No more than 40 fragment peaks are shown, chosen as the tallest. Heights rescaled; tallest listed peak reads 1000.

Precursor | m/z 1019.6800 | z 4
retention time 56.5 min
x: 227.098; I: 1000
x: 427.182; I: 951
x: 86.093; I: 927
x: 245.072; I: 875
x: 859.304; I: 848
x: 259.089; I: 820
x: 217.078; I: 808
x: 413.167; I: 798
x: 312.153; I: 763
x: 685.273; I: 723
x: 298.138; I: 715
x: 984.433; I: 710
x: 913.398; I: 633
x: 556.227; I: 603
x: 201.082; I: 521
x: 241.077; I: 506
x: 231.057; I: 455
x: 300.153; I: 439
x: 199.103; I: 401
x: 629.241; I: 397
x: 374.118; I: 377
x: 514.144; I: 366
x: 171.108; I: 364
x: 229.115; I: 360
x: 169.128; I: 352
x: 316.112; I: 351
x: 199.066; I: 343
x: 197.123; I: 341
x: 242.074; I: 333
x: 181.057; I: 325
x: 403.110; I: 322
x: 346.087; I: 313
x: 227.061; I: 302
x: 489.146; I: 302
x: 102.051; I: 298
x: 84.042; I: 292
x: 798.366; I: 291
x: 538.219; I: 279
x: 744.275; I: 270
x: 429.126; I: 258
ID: VAEPVDDEELDAIDGSAAEGDDDIAPEADTDDDIAEDEE (low, 60%); alternatively none of these (low, 40%)
Identified fragments:
84.042 → E-H2O immonium
171.108 → b_2
259.089 → y_2-H2O
300.153 → b_3
374.118 → y_3-H2O
984.433 → b_9

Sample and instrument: The peptides come from proteins digested with trypsin.